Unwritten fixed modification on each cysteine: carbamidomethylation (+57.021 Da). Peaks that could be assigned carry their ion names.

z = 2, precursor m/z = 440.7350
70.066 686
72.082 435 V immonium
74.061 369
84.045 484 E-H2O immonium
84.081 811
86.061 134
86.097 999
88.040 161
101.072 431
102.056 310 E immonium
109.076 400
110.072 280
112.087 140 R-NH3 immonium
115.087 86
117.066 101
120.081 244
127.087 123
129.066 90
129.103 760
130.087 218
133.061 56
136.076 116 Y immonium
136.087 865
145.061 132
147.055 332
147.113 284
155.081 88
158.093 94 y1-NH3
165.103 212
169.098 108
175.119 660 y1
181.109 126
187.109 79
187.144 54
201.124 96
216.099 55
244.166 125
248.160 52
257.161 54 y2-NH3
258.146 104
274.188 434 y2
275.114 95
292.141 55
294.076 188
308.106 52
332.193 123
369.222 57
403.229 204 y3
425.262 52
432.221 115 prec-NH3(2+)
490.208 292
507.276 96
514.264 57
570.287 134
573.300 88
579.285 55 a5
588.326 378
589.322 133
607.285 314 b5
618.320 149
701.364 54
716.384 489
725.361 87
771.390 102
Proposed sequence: RYSAEVR (strong, 95%)
Modified residues: none
Elemental formula: C37H61N13O12
Intensity explained: 23%
Backbone bonds with an ion: 3 of 6
Protein match: Capping protein inhibiting regulator of actin like (Cracdl, E9Q3M9)
Position in protein: 916-922
Taxon: Mus musculus
Measured neutral mass: 879.455 Da
Residues the ladder does not order: R1-A4

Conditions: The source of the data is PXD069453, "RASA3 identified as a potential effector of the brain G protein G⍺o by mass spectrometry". Species sampled: Mus musculus. Sample conditions: material: whole brain lysate immunoprecipitate; treatment: control IgG IP; extract: gel plug in-gel tryptic digest. Cleavage enzyme: trypsin. The peptides were measured on Q Exactive Plus.